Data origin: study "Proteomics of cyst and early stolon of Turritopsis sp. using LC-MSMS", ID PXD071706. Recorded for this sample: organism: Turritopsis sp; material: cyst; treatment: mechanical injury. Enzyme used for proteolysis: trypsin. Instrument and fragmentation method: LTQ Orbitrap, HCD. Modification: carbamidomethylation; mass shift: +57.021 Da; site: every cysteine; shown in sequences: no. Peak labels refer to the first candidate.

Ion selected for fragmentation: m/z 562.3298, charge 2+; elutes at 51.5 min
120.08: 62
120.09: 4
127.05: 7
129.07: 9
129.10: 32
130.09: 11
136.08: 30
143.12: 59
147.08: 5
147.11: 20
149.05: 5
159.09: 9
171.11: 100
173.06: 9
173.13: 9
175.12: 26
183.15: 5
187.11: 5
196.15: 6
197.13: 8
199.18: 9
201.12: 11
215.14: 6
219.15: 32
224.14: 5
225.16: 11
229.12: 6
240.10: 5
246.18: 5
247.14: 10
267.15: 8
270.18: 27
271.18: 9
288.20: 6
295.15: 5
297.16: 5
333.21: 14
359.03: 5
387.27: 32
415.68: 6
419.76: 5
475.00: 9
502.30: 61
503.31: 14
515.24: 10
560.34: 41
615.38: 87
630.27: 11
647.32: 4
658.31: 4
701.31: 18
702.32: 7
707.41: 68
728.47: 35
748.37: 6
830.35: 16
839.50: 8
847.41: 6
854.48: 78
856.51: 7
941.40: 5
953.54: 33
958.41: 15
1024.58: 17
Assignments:
| m/z | ion |
|---|---|
| 147.11 | y1 +K |
| 246.18 | y2 +V |
| 333.21 | y3 +S |
| 560.34 | y6 +GGL |
| 707.41 | y7 +F |
| 854.48 | y8 +F |
| 953.54 | y9 +V |
| 1024.58 | y10 +A |
| 171.11 | b2 +VA |
| 270.18 | b3 +V |
| 129.10 | y1-H2O |
| 130.09 | y1-NH3 |
| 143.12 | a2 |
| 173.13 | LS-CO internal |
| 187.11 | SV internal |
| 201.12 | LS internal |
| 219.15 | VF-CO internal |
| 247.14 | VF internal |
| 267.15 | FF-CO internal |
| 295.15 | FF internal |
| 120.08 | immonium F |
Top candidate: VAVFFGGLSVK - confident
Modifications: none
Theoretical neutral mass: 1122.6437 Da
Intensity explained: 54%
Bond coverage: 8 of 10
Neutral mass: 1122.645 Da
Stretches of unproven order: G6-L8